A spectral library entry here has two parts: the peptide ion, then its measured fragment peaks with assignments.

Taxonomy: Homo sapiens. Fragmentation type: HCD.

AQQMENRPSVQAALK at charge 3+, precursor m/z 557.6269
101.072 24 imm. Q
104.053 10 imm. M
110.072 25
120.081 25
129.066 9
129.103 66 y1-H2O
130.087 30 y1-NH3
136.076 24
147.113 61 y1
155.082 10
157.134 54 int(AL-CO)
166.050 27
171.150 19
172.108 11 a2
175.120 18
183.077 54 b2-NH3
185.129 34 int(AL)
199.145 13
200.103 66 b2
222.149 8
229.075 8
235.120 9
240.098 9
257.071 24
260.197 27 y2
284.172 12
328.162 13 b3
331.235 15 y3
381.225 44
402.270 9 y4
456.734 8
465.246 8
466.278 11
485.258 13
527.945 21
535.756 9
539.259 13
542.318 26 y10 2+
544.291 14
562.767 13 b10-NH3 2+
571.275 12 b10 2+
597.789 10
599.353 15
606.792 10
606.840 25 y11 2+
661.329 12
672.360 66 y12 2+
690.335 13
714.397 15
727.384 27 y13-H2O 2+
727.879 53 y13-NH3 2+
736.389 100 y13 2+
757.457 19
761.370 18
783.399 8
791.905 31 y14-NH3 2+
808.398 22
813.490 10 y8
828.436 14
860.437 12
929.486 26
1084.522 8
1212.575 10
1325.668 8
Assignment confidence: firm

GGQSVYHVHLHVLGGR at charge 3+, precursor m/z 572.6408
120.081 28
129.102 60
132.077 23
136.076 31 imm. Y
143.118 11
147.113 22
166.061 9
169.134 8
175.119 11 y1
186.124 30
197.129 10
209.140 9 int(HV-CO)
226.155 22
237.134 26 int(HV)
243.108 35 b3
244.166 62
252.109 18
281.149 11
289.162 28 y3
301.129 33 int(YH)
312.130 23 b4-H2O
319.690 53 y6 2+
330.138 11 b4
339.204 21
365.194 8
384.188 8
400.197 32 int(VYH)
402.248 54 y4
411.202 8 b5-H2O
444.759 9 y8 2+
445.261 11
450.244 9
452.285 12
487.227 11 int(SVYH)
491.945 9
494.298 22 y9 2+
501.315 62 y5
522.787 9
528.952 45
541.823 10
548.293 9
562.827 55 y10 2+
566.638 9 parent-H2O 3+
566.965 20 parent-NH3 3+
586.289 9
594.309 8
602.318 13
616.315 10
638.375 61 y6
644.357 100 y11 2+
655.336 31
693.893 39 y12 2+
697.856 10
737.406 94 y13 2+
751.453 46 y7
792.929 10 y14-NH3 2+
802.434 13
831.438 12
858.434 19
888.517 83 y8
899.491 20
965.453 12 b9
987.594 41 y9
990.559 11
Assignment confidence: firm

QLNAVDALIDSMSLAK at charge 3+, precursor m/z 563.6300
120.081 25
129.103 35 y1-H2O
130.087 8 y1-NH3
136.076 7
143.118 5
147.113 11 y1
159.092 5
173.128 5
175.120 5
183.113 6
185.165 5
186.090 5
197.129 11
199.181 6 int(LI-CO)
201.124 9 y2-NH3
204.133 7
218.150 13 y2
225.197 32
227.175 5 int(LI)
229.118 12 int(ID)
242.151 8 b2
243.132 5
253.191 22
275.173 6
275.201 5
285.158 7 int(NAV)
286.139 7 int(AVD)
288.100 7
299.172 5 int(LNA)
314.153 6
316.151 10 int(IDS)
323.434 6
331.239 6 y3
339.168 27 b3-NH3
355.989 6
356.190 5 b3
385.176 8
398.165 5
403.129 7
409.218 10 b4-H2O
410.203 24 b4-NH3
418.264 19 y4
421.137 8 int(DSMS)
427.231 11 b4
428.220 9
464.247 6
509.273 9 b5-NH3
516.211 8
547.854 7
549.309 11 y5
559.250 7
612.769 6
623.320 21 b6-H2O
636.339 33 y6
641.325 9 b6
662.320 7
695.336 23 b7-NH3
712.361 21 b7
744.430 12
751.366 100 y7
864.449 50 y8
875.473 25
883.937 8
1695.472 9
Assignment confidence: good